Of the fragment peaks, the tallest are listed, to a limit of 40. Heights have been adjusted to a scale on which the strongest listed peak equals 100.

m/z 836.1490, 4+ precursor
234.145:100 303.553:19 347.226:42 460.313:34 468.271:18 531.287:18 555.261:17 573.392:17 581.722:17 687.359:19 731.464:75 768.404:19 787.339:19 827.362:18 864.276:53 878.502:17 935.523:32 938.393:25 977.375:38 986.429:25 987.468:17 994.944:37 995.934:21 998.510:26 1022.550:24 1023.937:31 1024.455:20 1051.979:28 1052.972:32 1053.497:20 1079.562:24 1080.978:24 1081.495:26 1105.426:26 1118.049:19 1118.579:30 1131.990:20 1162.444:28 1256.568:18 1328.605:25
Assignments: 234.15 -> y2, 347.23 -> y3, 460.31 -> y4, 573.39 -> y5, 731.46 -> y7, 878.50 -> y8, 935.52 -> y9, 468.27 -> y9^2, 1022.55 -> y10, 1079.56 -> y11, 827.36 -> b15^2, 995.93 -> b18^2, 1024.46 -> b19^2, 1052.97 -> b20^2, 1081.50 -> b21^2, 1131.99 -> b22^2, 531.29 -> y11-18^2
Proposed peptide: KEAESCDCLQGFQLTHSLGGGTGSGM(ox)GTLLISK
Reliability: 90%
Modifications: oxidation on M26; Formula: C139H229N39O50S3; Precursor error: -2.1 ppm; Intensity explained: 48%; Precursor neutral mass: 3340.567 Da

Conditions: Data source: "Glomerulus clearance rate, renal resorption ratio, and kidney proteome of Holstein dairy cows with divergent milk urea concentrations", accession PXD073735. The sample material stems from Bos taurus. Recorded for this sample: strain: German Holstein; material: kidney cortex and medulla; medium: total mixed ration, 15% crude protein. Digestion enzyme: trypsin. Note that the instrument was Q Exactive HF.